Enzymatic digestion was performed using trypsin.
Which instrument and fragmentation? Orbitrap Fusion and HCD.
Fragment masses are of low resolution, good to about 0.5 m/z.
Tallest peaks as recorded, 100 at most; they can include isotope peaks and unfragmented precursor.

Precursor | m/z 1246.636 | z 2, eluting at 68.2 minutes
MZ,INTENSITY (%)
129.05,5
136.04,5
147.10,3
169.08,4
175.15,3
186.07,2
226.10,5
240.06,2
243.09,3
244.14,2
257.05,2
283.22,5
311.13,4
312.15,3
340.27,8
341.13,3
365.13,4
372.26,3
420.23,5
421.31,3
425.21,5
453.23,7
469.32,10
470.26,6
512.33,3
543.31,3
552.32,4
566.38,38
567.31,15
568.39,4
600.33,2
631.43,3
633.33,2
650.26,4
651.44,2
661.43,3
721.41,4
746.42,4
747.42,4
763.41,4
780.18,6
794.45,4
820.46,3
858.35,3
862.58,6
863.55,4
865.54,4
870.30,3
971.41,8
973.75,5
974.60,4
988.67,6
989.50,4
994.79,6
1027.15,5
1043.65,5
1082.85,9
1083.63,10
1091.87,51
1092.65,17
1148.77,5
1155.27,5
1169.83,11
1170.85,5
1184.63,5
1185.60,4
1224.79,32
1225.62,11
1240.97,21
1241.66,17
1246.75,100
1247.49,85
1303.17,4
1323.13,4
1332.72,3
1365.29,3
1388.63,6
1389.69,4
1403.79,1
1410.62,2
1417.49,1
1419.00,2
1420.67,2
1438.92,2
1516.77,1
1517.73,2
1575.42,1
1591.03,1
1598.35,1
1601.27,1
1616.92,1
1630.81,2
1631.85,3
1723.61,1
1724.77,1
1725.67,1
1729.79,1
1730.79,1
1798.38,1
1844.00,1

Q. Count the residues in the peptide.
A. 22 residues.

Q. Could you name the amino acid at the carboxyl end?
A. K = lysine.

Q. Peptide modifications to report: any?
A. No, none to report.

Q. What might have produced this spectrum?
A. YFPAGNIVNQGFFEENVPPPKK
Confidence in the match: near certain

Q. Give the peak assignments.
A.
- 129.05: y1-H2O
- 147.10: y1
- 283.22: a2
- 311.13: b2
- 372.26: y3
- 469.32: y4
- 566.38: y5
- 567.31: y5 13C
- 633.33: b6-NH3
- 650.26: b6
- 746.42: b7-NH3
- 763.41: b7
- 862.58: b8
- 865.54: y15²⁺
- 1082.85: y20-H2O²⁺
- 1091.87: y20²⁺
- 1184.63: y10
- 1185.60: y10 13C
- 1388.63: y12
- 1389.69: y12 13C
- 1516.77: y13
- 1630.81: y14
- 1729.79: y15
- 1730.79: y15 13C